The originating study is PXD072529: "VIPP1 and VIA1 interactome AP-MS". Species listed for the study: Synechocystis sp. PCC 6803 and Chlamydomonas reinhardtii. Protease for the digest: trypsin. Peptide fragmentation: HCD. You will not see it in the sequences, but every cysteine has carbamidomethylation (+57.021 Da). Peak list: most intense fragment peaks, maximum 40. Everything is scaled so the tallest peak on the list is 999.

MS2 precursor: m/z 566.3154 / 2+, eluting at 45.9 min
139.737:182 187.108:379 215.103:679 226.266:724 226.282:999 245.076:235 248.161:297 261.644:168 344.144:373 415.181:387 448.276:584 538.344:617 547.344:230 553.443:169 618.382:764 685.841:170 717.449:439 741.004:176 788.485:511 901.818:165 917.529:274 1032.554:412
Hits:
  VDEAVAVTVTK, probability 0.99
Molecular formula: C49H86N12O18
Calculated monoisotopic mass: 1130.6183 Da
Precursor error: -1.8 ppm
Share of listed intensity explained: 62%
Backbone bonds with an ion: 8 of 10
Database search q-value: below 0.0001
Residues the ladder does not order: T8-V9, T10-K11
Peak assignments: 248.161: y2 | 448.276: y4 | 547.344: y5 | 618.382: y6 | 717.449: y7 | 788.485: y8 | 917.529: y9 | 1032.554: y10 | 215.103: b2 | 344.144: b3 | 415.181: b4 | 187.108: a2 | 245.076: int. DE